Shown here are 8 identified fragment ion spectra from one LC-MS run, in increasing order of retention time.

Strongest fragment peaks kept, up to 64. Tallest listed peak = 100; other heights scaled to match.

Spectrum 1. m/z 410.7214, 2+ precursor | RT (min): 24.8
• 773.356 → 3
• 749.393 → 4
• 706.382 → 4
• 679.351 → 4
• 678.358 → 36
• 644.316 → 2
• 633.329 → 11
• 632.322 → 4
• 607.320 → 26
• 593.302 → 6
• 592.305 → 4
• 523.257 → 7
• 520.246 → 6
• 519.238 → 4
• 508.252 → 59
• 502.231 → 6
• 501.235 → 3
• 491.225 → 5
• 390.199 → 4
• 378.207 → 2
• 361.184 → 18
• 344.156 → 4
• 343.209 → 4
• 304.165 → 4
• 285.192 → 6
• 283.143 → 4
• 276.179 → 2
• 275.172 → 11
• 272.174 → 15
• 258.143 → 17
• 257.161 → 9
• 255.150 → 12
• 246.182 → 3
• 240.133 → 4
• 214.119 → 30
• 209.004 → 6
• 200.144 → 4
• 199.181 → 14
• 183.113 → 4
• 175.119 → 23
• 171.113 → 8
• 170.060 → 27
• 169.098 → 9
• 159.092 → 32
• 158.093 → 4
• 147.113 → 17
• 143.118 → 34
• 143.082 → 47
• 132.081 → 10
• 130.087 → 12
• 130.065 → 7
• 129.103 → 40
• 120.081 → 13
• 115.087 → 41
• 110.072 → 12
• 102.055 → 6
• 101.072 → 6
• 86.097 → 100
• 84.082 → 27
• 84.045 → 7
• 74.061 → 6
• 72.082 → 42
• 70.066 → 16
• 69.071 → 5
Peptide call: AAAVFGER - firm, 99%
Molecular formula: C36H57N11O11
Error: +5.3 ppm
Matched intensity: 40%
Assigned peaks: imm V (72.082), imm E-H2O (84.045), imm E (102.055), a2 (115.087), imm F (120.081), b2 (143.082), y1-NH3 (158.093), y1 (175.119), b3 (214.119), y2 (304.165), y3-NH3 (344.156), y3 (361.184), y4-NH3 (491.225), y4 (508.252), y5 (607.320), y6 (678.358), y7 (749.393)

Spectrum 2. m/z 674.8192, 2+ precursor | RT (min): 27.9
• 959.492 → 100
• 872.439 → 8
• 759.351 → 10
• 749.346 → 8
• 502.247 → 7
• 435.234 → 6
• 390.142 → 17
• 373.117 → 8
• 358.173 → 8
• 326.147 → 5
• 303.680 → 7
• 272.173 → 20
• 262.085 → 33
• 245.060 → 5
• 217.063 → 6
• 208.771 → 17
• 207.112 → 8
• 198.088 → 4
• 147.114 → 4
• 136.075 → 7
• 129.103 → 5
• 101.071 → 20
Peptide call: M(ox)NQPINAEYPR - firm, 99%
Molecular formula: C57H89N17O19S
Error: -0.2 ppm
Matched intensity: 72%
Assigned peaks: imm Q (101.071), imm Y (136.075), b2-CH4SO (198.088), b2-NH3 (245.060), b2 (262.085), y2 (272.173), b3-CH4SO (326.147), b3-NH3 (373.117), b3 (390.142), y3 (435.234), y8 (959.492)

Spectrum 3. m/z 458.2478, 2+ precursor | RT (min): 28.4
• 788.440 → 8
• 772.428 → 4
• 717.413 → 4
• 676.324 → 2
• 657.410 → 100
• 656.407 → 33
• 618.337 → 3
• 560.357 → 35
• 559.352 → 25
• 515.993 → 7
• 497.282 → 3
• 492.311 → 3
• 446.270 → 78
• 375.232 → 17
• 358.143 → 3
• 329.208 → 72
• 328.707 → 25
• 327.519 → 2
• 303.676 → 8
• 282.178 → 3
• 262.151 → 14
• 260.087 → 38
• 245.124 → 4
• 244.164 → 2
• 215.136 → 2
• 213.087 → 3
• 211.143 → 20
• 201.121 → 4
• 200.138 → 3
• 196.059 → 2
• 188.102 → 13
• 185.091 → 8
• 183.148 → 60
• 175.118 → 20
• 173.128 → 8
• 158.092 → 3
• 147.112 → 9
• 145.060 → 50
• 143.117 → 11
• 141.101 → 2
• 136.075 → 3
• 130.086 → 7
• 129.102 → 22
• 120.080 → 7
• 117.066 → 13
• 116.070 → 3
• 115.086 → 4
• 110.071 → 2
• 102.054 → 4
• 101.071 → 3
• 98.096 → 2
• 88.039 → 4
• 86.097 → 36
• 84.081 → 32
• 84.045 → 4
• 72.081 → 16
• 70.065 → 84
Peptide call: SGDPIALSR - firm, 99%
Molecular formula: C38H66N12O14
Error: -1.2 ppm
Matched intensity: 57%
Assigned peaks: imm P (70.065), imm L/I (86.097), imm D (88.039), a2 (117.066), b2 (145.060), y1-NH3 (158.092), int(LS-CO) (173.128), y1 (175.118), int(PI-CO) (183.148), int(DP-CO) (185.091), int(LS) (201.121), int(PI) (211.143), int(DP) (213.087), y2-NH3 (245.124), b3 (260.087), y2 (262.151), int(PIA) (282.178), y6 2+ (328.707), y3 (375.232), y4 (446.270), y5 (559.352), y6 (656.407)

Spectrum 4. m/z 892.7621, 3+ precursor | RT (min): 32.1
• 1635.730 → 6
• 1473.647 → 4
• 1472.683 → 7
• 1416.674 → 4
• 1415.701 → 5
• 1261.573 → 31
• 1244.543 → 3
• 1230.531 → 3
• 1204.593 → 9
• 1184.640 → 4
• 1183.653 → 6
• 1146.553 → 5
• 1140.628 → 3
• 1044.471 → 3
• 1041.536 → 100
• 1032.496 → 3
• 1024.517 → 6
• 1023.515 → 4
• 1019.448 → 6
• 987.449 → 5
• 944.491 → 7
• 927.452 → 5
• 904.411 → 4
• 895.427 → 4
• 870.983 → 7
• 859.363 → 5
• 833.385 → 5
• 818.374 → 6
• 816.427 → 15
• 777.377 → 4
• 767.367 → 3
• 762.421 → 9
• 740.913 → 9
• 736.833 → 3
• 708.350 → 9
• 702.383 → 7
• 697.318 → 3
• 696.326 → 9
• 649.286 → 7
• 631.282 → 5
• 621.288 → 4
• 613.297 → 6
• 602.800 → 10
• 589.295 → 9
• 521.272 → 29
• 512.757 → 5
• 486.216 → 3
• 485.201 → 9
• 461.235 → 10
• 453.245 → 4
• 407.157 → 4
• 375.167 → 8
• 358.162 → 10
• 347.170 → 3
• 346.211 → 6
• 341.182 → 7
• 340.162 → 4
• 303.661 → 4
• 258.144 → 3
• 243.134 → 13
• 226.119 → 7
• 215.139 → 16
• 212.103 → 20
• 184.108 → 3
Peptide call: LEDAGYKPSANDPNYPQNLQDAQK - firm, 99%
Molecular formula: C115H174N32O42
Error: +6.8 ppm
Matched intensity: 79%
Assigned peaks: int(PN-CO) (184.108), int(PN) (212.103), a2 (215.139), int(PQ) (226.119), b2 (243.134), y2-NH3 (258.144), int(PQN) (340.162), y3 (346.211), b3 (358.162), int(PNY) (375.167), int(DAGY) (407.157), int(PQNL) (453.245), y4 (461.235), int(PSAND) (485.201), b5 (486.216), y9-NH3 2+ (512.757), y9 2+ (521.272), y5 (589.295), y10 2+ (602.800), a6 (621.288), b12 2+ (631.282), b6 (649.286), y6 (702.383), y12 2+ (708.350), b14 2+ (736.833), b7 (777.377), y7 (816.427), b15 2+ (818.374), y8-NH3 (927.452), y8 (944.491), y9-H2O (1023.515), y9-NH3 (1024.517), b10 (1032.496), y9 (1041.536), b19 2+ (1044.471), b11 (1146.553), y10 (1204.593), b12-NH3 (1244.543), b12 (1261.573), y12 (1415.701), b14 (1472.683), b15 (1635.730)

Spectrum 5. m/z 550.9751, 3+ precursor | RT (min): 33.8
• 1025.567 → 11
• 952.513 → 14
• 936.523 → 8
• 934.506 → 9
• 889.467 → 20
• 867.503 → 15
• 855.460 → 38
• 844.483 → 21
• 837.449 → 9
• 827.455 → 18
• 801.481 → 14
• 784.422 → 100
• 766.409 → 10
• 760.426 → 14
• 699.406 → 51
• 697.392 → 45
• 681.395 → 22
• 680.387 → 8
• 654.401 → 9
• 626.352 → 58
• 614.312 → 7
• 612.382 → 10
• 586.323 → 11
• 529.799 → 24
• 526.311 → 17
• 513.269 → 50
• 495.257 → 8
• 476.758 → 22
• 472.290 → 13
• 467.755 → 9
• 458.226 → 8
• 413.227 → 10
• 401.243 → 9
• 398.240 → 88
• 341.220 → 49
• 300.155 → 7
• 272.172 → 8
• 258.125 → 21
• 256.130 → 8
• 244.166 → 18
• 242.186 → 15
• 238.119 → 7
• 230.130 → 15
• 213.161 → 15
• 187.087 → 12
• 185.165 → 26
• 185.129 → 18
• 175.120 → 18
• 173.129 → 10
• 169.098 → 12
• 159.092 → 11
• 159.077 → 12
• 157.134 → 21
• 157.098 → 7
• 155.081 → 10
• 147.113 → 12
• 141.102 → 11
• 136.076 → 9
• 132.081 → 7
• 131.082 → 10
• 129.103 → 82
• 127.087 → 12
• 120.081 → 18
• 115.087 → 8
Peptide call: LKLAADSPASALDGPPK - firm, 99%
Molecular formula: C73H123N19O24
Error: +2.8 ppm
Matched intensity: 69%
Assigned peaks: int(GP-CO) (127.087), y1-H2O (129.103), int(AS-CO) (131.082), int(PA-CO) (141.102), y1 (147.113), int(GP) (155.081), int(LA-CO) (157.134), int(AS) (159.077), int(PA) (169.098), int(LA) (185.129), int(SPA-H2O) (238.119), b2 (242.186), y2 (244.166), int(SPA) (256.130), int(ALD) (300.155), y3 (341.220), y4 (398.240), y10-H2O 2+ (467.755), y10 2+ (476.758), y5-H2O (495.257), y5 (513.269), y6 (626.352), b7-H2O (681.395), y7 (697.392), b7 (699.406), y8-H2O (766.409), y8 (784.422), y9-H2O (837.449), y9 (855.460), b9 (867.503), y10-H2O (934.506), b10-H2O (936.523), y10 (952.513), b11 (1025.567)

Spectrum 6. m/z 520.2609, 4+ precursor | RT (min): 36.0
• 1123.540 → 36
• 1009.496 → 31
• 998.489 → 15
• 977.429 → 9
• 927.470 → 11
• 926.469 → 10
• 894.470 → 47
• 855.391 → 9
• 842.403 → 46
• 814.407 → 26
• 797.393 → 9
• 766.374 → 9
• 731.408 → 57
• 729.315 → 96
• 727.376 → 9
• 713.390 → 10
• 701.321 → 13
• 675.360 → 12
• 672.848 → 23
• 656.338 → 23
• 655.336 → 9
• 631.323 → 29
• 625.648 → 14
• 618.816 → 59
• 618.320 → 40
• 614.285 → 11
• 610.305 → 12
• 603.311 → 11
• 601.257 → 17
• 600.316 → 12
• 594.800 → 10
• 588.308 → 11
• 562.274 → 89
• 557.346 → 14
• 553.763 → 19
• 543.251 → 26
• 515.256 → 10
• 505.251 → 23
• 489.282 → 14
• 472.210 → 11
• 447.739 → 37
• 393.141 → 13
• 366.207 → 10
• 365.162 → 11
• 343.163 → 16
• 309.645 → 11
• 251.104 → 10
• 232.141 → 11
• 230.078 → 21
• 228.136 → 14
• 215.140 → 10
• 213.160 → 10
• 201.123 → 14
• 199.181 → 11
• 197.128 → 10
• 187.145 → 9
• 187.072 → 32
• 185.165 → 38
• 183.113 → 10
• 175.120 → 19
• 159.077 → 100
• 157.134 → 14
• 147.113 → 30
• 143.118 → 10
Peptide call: DAEREQILNDYLERGEK - firm, 99%
Molecular formula: C87H140N26O33
Error: +3.3 ppm
Matched intensity: 71%
Assigned peaks: y1 (147.113), a2 (159.077), b2 (187.072), int(LN) (228.136), int(ND) (230.078), int(LND) (343.163), b6 2+ (365.162), y6 2+ (366.207), int(NDY) (393.141), y7 2+ (447.739), y4 (489.282), y8 2+ (505.251), int(EREQ) (543.251), y9-NH3 2+ (553.763), y9 2+ (562.274), y14 3+ (588.308), y5-H2O (600.316), b5 (601.257), y10-NH3 2+ (610.305), y5 (618.320), y10 2+ (618.816), y15 3+ (631.323), y11 2+ (675.360), a6 (701.321), y6-H2O (713.390), b6 (729.315), y6 (731.408), a7 (814.407), b7 (842.403), y7 (894.470), y8 (1009.496), y9 (1123.540)

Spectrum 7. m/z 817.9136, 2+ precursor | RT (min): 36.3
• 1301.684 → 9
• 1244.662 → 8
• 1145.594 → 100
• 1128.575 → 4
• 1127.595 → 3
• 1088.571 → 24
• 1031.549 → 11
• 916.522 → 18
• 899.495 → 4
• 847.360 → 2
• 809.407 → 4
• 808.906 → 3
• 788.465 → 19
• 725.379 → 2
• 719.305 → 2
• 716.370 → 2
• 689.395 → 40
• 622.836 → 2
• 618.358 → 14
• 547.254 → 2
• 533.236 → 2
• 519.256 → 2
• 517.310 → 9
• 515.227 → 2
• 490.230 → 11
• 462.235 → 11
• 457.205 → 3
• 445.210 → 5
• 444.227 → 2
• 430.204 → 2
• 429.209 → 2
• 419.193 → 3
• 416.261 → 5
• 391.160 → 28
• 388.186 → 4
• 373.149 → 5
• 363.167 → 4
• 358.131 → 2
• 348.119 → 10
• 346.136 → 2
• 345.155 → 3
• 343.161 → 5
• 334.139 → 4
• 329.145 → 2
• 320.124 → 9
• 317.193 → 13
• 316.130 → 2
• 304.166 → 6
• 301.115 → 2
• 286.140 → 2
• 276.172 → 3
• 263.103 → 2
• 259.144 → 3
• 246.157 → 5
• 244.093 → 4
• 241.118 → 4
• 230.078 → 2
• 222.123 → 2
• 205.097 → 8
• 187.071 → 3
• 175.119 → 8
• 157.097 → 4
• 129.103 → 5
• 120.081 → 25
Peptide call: ADFGVGGDQVATTVAAR - firm, 99%
Molecular formula: C69H111N21O25
Error: +4.1 ppm
Matched intensity: 89%
Assigned peaks: imm F (120.081), int(GV-CO) (129.103), int(GV) (157.097), y1 (175.119), b2 (187.071), int(FG) (205.097), int(GGD) (230.078), int(DQ) (244.093), y2 (246.157), int(DF) (263.103), int(GDQ) (301.115), int(FGV) (304.166), b3-H2O (316.130), y3 (317.193), int(DFG) (320.124), int(VGGD) (329.145), b3 (334.139), int(DQV) (343.161), a4 (363.167), b4-H2O (373.149), b4 (391.160), y4 (416.261), int(DFGV) (419.193), a5 (462.235), b5 (490.230), y5 (517.310), a6 (519.256), b6 (547.254), y6 (618.358), y13 2+ (622.836), y7 (689.395), y15-NH3 2+ (716.370), b8 (719.305), y8 (788.465), p-H2O 2+ (808.906), p-H2O 2+ M+1 (809.407), b9 (847.360), y9-NH3 (899.495), y9 (916.522), y10 (1031.549), y11 (1088.571), y12-NH3 (1128.575), y12 (1145.594), y13 (1244.662), y14 (1301.684)

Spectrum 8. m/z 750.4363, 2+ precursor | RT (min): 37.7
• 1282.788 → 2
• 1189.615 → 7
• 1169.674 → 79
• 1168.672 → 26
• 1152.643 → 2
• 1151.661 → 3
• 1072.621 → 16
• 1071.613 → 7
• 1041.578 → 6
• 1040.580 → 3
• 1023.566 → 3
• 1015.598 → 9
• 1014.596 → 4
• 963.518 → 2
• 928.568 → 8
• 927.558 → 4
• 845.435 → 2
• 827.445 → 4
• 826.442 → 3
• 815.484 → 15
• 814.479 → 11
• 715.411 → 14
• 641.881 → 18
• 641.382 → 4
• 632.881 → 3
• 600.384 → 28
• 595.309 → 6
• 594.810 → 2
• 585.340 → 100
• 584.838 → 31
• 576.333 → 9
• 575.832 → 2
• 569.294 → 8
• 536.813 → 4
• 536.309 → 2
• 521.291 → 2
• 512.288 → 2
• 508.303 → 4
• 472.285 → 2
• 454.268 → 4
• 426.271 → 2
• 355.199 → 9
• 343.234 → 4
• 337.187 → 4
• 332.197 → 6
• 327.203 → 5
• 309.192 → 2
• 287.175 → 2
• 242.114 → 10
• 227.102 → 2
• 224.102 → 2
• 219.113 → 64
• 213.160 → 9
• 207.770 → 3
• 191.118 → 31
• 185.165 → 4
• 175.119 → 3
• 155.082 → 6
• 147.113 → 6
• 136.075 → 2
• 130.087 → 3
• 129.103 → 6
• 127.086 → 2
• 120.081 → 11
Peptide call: AFLPGSLVDTRPVK - firm, 99%
Molecular formula: C69H114N18O19
Error: +4.9 ppm
Matched intensity: 48%
Assigned peaks: imm F (120.081), int(PG-CO) (127.086), y1-H2O (129.103), y1-NH3 (130.087), y1 (147.113), int(PG) (155.082), int(LV-CO) (185.165), a2 (191.118), int(LV) (213.160), b2 (219.113), int(PGS-H2O) (224.102), int(PGS) (242.114), b3 (332.197), y3 (343.234), int(LPGS) (355.199), int(PGSLV) (454.268), y10 2+ (536.309), int(PGSLVD) (569.294), y11-H2O 2+ (575.832), y11 2+ (584.838), y5 (600.384), y12 2+ (641.382), y6 (715.411), y7 (814.479), y8 (927.558), y9 (1014.596), y10 (1071.613), y11 (1168.672)

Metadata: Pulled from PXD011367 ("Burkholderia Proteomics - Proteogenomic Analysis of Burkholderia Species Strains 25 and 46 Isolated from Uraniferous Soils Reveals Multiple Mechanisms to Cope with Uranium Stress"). The sample analysed here came from Burkholderia sp. H5.7(2011). Sample details: strain: SRS-46; genome: SAMN08567954; material: cells; treatment: untreated (no uranium); dose: 0 µM uranium; time: 1 day; medium: 4 M medium with 0.04% yeast extract. Enzyme used for proteolysis: trypsin. Acquisition instrument: Q Exactive.